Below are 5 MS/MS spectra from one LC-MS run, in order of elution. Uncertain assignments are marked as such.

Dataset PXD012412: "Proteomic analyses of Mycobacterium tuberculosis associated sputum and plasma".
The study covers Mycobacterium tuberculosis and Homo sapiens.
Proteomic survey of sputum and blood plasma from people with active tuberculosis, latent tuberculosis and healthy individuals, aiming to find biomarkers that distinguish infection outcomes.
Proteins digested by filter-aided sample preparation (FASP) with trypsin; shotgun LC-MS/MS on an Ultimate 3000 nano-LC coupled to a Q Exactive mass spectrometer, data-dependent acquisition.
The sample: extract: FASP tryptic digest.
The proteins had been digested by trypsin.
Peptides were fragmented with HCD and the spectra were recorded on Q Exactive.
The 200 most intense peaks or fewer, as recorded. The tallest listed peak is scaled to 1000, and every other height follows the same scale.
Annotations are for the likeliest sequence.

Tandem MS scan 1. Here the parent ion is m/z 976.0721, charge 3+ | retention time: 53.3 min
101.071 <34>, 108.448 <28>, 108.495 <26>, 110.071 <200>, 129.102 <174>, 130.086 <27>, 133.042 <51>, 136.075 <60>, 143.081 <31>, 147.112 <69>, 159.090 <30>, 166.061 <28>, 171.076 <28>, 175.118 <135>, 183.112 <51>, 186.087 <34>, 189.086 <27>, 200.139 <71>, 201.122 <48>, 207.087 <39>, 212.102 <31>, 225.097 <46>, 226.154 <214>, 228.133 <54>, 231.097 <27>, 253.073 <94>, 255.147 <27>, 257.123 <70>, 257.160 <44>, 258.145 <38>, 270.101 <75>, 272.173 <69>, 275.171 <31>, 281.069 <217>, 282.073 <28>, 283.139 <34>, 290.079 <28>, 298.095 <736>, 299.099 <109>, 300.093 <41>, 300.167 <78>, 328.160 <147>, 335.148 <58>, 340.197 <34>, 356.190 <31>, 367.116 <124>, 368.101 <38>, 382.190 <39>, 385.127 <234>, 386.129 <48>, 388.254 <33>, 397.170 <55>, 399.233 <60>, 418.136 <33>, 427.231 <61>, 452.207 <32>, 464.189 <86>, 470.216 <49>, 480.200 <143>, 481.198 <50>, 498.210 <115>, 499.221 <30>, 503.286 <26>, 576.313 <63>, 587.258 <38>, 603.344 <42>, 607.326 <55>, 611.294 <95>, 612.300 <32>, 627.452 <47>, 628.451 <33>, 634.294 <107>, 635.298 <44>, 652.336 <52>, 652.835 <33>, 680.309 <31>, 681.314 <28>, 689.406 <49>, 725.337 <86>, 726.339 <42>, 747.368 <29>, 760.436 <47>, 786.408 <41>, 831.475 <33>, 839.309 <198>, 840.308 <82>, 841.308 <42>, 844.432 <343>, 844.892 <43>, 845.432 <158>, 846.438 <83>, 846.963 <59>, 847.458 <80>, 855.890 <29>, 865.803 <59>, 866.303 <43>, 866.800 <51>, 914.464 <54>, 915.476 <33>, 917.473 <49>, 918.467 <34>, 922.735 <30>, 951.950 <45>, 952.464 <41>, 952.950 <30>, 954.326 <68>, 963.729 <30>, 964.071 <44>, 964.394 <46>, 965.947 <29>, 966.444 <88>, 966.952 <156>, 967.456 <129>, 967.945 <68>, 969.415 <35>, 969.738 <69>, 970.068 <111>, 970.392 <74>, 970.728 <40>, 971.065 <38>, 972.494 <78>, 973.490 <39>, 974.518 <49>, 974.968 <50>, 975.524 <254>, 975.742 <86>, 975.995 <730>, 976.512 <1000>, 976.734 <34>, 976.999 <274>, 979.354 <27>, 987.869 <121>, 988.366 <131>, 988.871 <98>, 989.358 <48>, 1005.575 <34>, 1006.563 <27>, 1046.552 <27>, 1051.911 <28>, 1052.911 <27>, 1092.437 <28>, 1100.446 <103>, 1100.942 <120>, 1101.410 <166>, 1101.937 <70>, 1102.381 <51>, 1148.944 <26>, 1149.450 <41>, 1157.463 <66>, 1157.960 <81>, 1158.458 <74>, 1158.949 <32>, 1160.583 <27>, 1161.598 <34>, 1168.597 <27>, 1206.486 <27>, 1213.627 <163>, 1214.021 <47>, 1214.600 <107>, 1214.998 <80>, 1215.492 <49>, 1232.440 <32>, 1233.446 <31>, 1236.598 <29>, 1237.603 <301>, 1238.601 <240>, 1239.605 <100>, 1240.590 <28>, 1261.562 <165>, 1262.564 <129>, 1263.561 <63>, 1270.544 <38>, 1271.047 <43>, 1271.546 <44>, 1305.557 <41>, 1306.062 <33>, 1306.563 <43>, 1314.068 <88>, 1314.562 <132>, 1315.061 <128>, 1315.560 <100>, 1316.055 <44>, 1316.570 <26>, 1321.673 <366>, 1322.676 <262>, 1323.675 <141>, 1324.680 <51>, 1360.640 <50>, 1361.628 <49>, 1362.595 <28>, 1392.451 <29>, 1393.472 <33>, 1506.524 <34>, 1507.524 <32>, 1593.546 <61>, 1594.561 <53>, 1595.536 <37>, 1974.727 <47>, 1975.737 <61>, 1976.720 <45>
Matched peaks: y1 175.118; y3 464.189; y6 839.309; y8 1101.410; y9 1232.440; y11 1506.524; y12 1593.546; y13^2+ 865.803; y15 1974.727; y15^2+ 987.869; y16^2+ 1051.911; y17^2+ 1100.446; y18^2+ 1157.463; y20^2+ 1270.544; y21^2+ 1314.068; b2 298.095; b3 385.127; b4 498.210; b5 611.294; b6 725.337; y15-NH3^2+ 979.354; y18-NH3^2+ 1148.944; y21-NH3^2+ 1305.557; b3-H2O 367.116; b4-H2O 480.200; a1 133.042; a2 270.101; a4 470.216; parent-NH3^3+ 969.738; int SI-H2O 183.112; int IN-CO 200.139; int SI 201.122; int HS-H2O 207.087; int NP 212.102; int HS 225.097; int PK 226.154; int IN 228.133; int C(cam)E 290.079; int NPK 340.197; imm. H 110.071; b2 isotope 299.099; b3 isotope 386.129; b5 isotope 612.300; b6 isotope 726.339; y6 isotope 840.308; y6 2nd isotope 841.308; y13^2+ isotope 866.303; y13^2+ 2nd isotope 866.800; parent-NH3^3+ isotope 970.068; y15^2+ isotope 988.366; y15^2+ 2nd isotope 988.871; y17^2+ isotope 1100.942; y18-NH3^2+ isotope 1149.450; y18^2+ isotope 1157.960; y18^2+ 2nd isotope 1158.458; y18^2+ 3rd isotope 1158.949; y9 isotope 1233.446; y20^2+ isotope 1271.047; y20^2+ 2nd isotope 1271.546; y21-NH3^2+ isotope 1306.062; y21-NH3^2+ 2nd isotope 1306.563; y21^2+ isotope 1314.562; y21^2+ 2nd isotope 1315.061; y21^2+ 3rd isotope 1315.560; y11 isotope 1507.524; y12 isotope 1594.561; y15 isotope 1975.737
Best hit: C(cam)HSIINPKPFHSNC(cam)MFDTC(cam)NC(cam)ER isolated at M+2 (confidence 0.99)

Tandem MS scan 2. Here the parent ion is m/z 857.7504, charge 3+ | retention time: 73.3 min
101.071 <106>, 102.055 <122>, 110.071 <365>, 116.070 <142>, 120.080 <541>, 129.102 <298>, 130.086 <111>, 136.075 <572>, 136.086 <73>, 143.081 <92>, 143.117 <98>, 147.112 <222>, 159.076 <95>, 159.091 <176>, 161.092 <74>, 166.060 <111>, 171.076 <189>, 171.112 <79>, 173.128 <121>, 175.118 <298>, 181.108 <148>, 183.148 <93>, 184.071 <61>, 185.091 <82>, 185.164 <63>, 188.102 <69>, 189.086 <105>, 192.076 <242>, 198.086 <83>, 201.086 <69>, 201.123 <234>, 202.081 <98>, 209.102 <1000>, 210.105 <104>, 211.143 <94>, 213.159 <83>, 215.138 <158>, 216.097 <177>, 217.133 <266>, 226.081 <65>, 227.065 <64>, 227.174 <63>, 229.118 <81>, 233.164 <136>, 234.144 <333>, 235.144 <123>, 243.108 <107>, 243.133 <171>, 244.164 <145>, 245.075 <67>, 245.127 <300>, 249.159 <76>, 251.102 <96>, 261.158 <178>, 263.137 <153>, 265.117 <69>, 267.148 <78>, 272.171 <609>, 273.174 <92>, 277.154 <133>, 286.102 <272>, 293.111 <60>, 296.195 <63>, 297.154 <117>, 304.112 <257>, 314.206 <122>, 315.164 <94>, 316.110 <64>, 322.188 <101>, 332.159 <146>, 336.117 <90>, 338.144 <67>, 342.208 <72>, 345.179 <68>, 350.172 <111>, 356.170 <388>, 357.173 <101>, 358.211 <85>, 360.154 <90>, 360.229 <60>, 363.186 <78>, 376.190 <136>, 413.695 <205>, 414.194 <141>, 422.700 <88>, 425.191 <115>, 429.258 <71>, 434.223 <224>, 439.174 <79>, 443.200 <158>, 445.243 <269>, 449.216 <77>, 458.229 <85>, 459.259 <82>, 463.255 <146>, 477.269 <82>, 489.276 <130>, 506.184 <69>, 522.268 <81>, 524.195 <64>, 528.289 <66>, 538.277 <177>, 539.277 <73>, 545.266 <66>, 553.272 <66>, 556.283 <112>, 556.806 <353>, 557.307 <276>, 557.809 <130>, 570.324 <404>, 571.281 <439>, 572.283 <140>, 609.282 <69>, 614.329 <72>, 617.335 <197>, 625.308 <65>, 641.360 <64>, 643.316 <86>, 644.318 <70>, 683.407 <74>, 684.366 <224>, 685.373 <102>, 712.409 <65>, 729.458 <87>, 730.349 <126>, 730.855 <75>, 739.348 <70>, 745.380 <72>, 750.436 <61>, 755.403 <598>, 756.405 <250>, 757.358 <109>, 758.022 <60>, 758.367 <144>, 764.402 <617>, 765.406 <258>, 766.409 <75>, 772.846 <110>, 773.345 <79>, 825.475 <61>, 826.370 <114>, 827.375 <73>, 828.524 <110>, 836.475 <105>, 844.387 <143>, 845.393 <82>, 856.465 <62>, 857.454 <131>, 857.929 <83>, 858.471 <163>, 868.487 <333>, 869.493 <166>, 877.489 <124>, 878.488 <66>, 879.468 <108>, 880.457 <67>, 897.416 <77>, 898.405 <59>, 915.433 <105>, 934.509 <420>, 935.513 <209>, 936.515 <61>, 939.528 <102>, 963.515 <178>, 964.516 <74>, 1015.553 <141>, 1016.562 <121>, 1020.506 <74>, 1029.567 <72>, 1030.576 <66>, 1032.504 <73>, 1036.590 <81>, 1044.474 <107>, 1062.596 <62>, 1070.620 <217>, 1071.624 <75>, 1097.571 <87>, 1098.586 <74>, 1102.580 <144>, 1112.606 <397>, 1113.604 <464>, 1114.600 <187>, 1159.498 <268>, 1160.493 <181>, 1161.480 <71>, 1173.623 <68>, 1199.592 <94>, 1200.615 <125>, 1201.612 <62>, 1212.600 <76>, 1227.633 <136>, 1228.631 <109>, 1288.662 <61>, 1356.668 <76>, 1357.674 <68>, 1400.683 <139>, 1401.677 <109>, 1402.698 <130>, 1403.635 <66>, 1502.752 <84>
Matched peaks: y1 147.112; y2 234.144; y3 363.186; y4 434.223; y5 571.281; y6 684.366; y7 755.403; y8 868.487; y9 1015.553; y10 1112.606; y10^2+ 556.806; y11 1227.633; y12 1356.668; y1-H2O 129.102; y1-NH3 130.086; y3-H2O 345.179; y4-NH3^2+ 209.102; y5-H2O 553.272; int ISN-H2O 297.154; int ISN 315.164; int AED 316.110; int AIH 322.188; int HAE 338.144; int AHF 356.170; int PFI 358.211; int DPF 360.154; int AHFS 443.200; imm. E 102.055; imm. H 110.071; imm. F 120.080; int AHF isotope 357.173; y10^2+ isotope 557.307; y10^2+ 2nd isotope 557.809; y5 isotope 572.283; y6 isotope 685.373; y7 isotope 756.405; y8 isotope 869.493; y9 isotope 1016.562; y10 isotope 1113.604; y10 2nd isotope 1114.600; y11 isotope 1228.631; y12 isotope 1357.674
Best hit: DGKAHFSISNSAEDPFIAIHAESK (confidence 0.90)
Precursor error: -4.2 ppm

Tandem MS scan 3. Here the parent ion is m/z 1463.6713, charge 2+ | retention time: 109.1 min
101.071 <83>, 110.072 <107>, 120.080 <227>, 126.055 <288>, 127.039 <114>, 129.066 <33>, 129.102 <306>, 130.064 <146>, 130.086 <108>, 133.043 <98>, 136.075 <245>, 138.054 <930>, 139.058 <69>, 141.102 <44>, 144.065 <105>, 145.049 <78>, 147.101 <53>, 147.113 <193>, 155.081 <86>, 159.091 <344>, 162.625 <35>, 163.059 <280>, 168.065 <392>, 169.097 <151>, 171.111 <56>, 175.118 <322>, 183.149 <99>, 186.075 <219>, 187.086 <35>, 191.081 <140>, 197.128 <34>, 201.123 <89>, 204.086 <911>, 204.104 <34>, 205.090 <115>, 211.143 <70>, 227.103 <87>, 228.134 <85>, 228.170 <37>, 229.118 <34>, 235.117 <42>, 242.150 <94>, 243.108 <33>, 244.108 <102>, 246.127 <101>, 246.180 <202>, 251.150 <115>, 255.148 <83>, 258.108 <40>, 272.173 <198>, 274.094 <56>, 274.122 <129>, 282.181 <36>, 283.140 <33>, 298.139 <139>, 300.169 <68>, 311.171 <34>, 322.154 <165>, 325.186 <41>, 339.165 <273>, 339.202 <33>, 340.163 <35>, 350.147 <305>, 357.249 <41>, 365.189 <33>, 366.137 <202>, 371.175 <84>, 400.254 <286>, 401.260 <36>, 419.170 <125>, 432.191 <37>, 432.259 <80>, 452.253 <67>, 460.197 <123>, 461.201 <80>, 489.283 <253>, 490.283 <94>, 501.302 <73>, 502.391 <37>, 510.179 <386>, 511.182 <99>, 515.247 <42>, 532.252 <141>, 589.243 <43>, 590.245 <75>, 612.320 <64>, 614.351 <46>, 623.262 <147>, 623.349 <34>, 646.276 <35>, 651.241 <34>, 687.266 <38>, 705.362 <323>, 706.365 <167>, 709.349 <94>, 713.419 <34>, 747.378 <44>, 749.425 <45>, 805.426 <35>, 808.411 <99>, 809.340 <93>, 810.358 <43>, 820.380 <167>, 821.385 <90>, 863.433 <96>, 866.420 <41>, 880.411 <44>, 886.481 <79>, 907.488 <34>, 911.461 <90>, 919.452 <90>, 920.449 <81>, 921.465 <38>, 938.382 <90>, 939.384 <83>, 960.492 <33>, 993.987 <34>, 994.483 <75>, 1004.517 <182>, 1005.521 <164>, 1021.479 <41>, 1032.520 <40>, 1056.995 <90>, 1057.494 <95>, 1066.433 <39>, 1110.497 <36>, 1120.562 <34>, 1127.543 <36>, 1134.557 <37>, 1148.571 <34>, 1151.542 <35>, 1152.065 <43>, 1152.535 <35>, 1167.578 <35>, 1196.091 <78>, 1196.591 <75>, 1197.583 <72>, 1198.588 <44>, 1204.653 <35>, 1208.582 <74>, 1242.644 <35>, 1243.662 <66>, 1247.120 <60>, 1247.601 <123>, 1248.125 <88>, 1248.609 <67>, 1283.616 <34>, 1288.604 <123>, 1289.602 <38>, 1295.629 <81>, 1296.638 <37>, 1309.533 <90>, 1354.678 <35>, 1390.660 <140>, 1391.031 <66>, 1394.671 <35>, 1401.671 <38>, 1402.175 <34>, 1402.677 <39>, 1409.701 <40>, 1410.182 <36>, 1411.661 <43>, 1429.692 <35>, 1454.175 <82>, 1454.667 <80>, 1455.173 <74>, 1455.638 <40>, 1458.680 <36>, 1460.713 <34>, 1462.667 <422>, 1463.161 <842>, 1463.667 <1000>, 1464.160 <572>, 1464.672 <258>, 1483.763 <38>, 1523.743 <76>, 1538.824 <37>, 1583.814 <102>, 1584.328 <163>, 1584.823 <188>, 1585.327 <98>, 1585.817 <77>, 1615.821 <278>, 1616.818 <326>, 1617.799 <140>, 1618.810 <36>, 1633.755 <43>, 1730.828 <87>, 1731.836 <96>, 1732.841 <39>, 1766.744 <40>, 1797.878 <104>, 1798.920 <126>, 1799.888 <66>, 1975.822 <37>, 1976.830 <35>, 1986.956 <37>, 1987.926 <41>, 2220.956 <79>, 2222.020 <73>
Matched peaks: y1 147.113; y2 246.180; y3 432.259; y4 489.283; y6 705.362; y7 820.380; y8 919.452; y9 1032.520; y14 1615.821; y14^2+ 808.411; y15 1730.828; y18 1986.956; y18^2+ 993.987; y20^2+ 1151.542; b2 350.147; b3 510.179; b4 623.262; b5 809.340; b6 938.382; b8 1066.433; b10 1309.533; b18^2+ 1110.497; y1-H2O 129.102; y1-NH3 130.086; y2-H2O 228.170; a2 322.154; parent-NH3^2+ 1454.175; parent^2+ 1462.667; int EGA 258.108; int C(cam)PL 371.175; int WC(cam)L 460.197; int C(cam)LWE 589.243; int WC(cam)LW 646.276; imm. Q 101.071; imm. C(cam) 133.043; imm. Y 136.075; imm. W 159.091; int WC(cam)L isotope 461.201; y4 isotope 490.283; b3 isotope 511.182; int C(cam)LWE isotope 590.245; y6 isotope 706.365; y7 isotope 821.385; y8 isotope 920.449; b6 isotope 939.384; y18^2+ isotope 994.483; parent-NH3^2+ isotope 1454.667; parent-NH3^2+ 2nd isotope 1455.173; parent^2+ isotope 1463.161; parent^2+ 2nd isotope 1463.667; parent^2+ 3rd isotope 1464.160; y14 isotope 1616.818; y15 isotope 1731.836; y15 2nd isotope 1732.841
Best hit: YWC(cam)LWEGAQN(deam)GRC(cam)PLLVDSEGWVK isolated at M+2 (confidence 0.90)

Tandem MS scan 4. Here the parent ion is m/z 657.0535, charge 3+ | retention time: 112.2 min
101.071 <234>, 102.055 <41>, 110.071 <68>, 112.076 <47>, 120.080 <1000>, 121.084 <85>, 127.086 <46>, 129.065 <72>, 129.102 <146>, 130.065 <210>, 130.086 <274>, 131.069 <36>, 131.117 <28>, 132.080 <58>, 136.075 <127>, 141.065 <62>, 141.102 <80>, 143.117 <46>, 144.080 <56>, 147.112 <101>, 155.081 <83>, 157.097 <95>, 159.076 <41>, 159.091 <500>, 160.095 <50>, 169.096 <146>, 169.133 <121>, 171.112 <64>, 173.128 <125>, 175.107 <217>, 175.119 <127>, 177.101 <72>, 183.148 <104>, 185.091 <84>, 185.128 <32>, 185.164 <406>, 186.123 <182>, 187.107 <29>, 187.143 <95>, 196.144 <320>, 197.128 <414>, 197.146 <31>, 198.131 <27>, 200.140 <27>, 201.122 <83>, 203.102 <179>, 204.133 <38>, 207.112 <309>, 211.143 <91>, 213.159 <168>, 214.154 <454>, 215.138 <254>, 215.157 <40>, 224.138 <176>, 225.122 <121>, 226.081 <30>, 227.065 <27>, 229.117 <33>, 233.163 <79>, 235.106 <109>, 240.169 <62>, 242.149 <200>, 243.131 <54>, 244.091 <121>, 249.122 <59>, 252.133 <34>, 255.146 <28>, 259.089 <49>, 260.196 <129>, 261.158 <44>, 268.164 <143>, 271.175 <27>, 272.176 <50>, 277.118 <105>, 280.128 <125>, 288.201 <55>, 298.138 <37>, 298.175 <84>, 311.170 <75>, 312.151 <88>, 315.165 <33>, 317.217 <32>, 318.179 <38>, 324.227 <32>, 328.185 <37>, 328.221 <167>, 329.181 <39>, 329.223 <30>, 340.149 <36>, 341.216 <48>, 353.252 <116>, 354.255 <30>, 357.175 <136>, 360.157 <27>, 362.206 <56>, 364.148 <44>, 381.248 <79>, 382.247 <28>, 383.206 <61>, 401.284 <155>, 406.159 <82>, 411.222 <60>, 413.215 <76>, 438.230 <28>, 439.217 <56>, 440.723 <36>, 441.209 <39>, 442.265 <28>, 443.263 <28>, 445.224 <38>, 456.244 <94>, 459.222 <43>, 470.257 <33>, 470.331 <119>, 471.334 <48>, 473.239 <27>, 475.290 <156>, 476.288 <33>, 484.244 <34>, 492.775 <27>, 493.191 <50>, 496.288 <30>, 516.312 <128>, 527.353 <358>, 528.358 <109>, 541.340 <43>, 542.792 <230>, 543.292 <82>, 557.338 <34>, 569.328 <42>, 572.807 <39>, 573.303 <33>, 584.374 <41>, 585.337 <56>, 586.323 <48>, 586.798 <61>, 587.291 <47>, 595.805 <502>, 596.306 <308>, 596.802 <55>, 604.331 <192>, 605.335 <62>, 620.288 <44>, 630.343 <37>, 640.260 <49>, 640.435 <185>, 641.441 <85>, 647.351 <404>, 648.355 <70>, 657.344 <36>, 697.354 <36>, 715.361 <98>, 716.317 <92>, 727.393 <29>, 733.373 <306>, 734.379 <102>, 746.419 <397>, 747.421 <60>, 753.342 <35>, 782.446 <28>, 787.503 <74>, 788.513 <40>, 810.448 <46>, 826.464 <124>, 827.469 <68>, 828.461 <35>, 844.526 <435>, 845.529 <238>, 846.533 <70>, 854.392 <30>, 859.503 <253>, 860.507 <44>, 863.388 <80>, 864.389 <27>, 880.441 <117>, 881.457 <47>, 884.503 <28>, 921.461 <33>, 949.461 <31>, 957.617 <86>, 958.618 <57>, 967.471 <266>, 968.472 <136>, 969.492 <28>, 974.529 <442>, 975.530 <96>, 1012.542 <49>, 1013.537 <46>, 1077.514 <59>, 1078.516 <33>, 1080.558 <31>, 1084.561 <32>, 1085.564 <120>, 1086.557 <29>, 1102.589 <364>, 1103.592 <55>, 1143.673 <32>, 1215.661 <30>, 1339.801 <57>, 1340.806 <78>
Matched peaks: y1 147.112; y2 260.196; y3^2+ 187.143; y4 470.331; y5 527.353; y6 640.435; y7 787.503; y8 844.526; y9 957.617; y12 1339.801; b2 203.102; b4 445.224; b5 630.343; b6 727.393; b7 826.464; b8 1012.542; y1-H2O 129.102; y1-NH3 130.086; b2-H2O 185.091; b3-H2O 298.175; a2 175.107; int LGP 268.164; int LGF 318.179; int PII 324.227; int LGPI 381.248; int PVW 383.206; int PVWL 496.288; imm. E 102.055; imm. F 120.080; imm. W 159.091; imm. F isotope 121.084; imm. W isotope 160.095; y4 isotope 471.334; y5 isotope 528.358; y6 isotope 641.441; y7 isotope 788.513; b7 isotope 827.469; y8 isotope 845.529; y8 2nd isotope 846.533; y9 isotope 958.618; b8 isotope 1013.537; y12 isotope 1340.806
Best hit: TTIEK(cam)PVWLGFLGPIIK (confidence 0.40) / TTIE(cam)KPVWLGFLGPIIK (confidence 0.35)
These differ only in where the modification sits.

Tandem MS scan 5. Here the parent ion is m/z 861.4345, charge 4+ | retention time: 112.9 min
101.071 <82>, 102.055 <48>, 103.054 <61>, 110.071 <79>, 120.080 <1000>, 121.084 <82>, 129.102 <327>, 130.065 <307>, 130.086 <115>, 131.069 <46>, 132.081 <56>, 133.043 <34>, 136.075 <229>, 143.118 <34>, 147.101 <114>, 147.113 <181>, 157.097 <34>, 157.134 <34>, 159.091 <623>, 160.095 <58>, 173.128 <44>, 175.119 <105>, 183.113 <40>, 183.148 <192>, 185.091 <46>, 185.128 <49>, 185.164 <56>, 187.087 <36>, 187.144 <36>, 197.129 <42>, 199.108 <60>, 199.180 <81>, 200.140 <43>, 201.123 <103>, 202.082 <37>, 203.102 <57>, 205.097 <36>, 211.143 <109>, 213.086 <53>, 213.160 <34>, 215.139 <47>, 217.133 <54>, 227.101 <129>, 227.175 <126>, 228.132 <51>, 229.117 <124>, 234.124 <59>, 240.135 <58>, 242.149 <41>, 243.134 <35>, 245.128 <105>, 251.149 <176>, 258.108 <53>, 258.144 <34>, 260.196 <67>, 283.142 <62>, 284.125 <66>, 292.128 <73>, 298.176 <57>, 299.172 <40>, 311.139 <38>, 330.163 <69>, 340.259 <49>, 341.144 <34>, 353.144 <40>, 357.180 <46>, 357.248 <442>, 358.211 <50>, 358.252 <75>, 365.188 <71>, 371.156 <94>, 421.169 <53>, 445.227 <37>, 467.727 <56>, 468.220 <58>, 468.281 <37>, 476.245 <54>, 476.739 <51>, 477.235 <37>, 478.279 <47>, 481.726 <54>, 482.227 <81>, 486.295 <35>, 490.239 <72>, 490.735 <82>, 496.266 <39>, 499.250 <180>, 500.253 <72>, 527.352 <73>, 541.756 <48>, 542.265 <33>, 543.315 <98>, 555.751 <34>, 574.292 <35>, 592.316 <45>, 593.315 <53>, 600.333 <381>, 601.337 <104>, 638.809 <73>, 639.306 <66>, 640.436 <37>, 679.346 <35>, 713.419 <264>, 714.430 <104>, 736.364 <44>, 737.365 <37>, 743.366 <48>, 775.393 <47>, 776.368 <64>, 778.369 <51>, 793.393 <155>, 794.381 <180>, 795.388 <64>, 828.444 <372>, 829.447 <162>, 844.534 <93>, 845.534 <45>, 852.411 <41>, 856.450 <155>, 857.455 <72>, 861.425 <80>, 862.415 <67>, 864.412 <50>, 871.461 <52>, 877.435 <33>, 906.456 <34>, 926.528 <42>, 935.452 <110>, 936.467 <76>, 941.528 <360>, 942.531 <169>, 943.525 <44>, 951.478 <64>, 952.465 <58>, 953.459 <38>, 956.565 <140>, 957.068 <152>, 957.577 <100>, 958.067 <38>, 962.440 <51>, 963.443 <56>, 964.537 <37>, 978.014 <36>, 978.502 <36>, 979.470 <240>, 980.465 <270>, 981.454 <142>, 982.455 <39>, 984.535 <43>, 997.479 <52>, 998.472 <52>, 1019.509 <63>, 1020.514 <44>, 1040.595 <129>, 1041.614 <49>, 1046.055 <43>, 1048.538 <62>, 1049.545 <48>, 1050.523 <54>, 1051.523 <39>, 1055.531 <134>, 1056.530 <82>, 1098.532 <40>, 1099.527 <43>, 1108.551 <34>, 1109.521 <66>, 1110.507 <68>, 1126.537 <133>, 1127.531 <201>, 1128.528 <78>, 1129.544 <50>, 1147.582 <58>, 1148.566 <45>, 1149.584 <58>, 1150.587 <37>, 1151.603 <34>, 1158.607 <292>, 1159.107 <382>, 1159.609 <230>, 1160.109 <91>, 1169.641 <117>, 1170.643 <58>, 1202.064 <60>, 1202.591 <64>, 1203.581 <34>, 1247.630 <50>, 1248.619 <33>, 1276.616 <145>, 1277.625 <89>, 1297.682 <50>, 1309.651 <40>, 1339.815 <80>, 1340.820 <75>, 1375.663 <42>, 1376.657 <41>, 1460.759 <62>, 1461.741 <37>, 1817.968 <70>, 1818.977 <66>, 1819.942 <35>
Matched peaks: y1 147.113; y2 260.196; y3 357.248; y4 486.295; y5 543.315; y6 600.333; y7 713.419; y8 828.444; y9 941.528; y10 1040.595; y11 1169.641; y12 1297.682; y13 1460.759; y16 1817.968; y21^2+ 1158.607; b2 251.149; b3 365.188; b4 478.279; b5 592.316; b6 679.346; b7 794.381; b8 980.465; b8^2+ 490.735; b9 1127.531; b16^2+ 935.452; b20^2+ 1202.064; b29^3+ 1099.527; y1-H2O 129.102; y1-NH3 130.086; y4-H2O 468.281; y17-H2O^2+ 964.537; y21-H2O^2+ 1149.584; b7-H2O 776.368; b8-H2O 962.440; b8-NH3 963.443; b8-H2O^2+ 481.726; b8-NH3^2+ 482.227; b9-H2O 1109.521; b9-NH3 1110.507; b9-NH3^2+ 555.751; a8 952.465; int PI-CO 183.148; int VI-CO 185.164; int PE-CO 199.108; int NL-CO 200.140; int EV-CO 201.123; int NS 202.082; int PI 211.143; int VI 213.160; int FP-CO 217.133; int PE 227.101; int NL 228.132; int EV 229.117; int FP 245.128; int QE 258.108; int PEG 284.125; int YQ 292.128; int GGEP 341.144; int PFI 358.211; int PEGS 371.156; int YQE 421.169; int PEGSK 499.250; imm. Q 101.071; imm. E 102.055; imm. H 110.071; imm. F 120.080; imm. Y 136.075; imm. W 159.091; imm. F isotope 121.084; imm. W isotope 160.095; y3 isotope 358.252; int PEGSK isotope 500.253; y6 isotope 601.337; b7 isotope 795.388; y8 isotope 829.447; y9 isotope 942.531; b9 isotope 1128.528; y21^2+ isotope 1159.107; y21^2+ 2nd isotope 1159.609; y21^2+ 3rd isotope 1160.109; y11 isotope 1170.643; y16 isotope 1818.977
Best hit: LHNLNSN(deam)WFPEGSKPFIYQEVIDLGGEPIK (confidence 0.45) / LHNLN(deam)SNWFPEGSKPFIYQEVIDLGGEPIK (confidence 0.40) / LHN(deam)LNSNWFPEGSKPFIYQEVIDLGGEPIK (confidence 0.05)
These differ only in where the modification sits.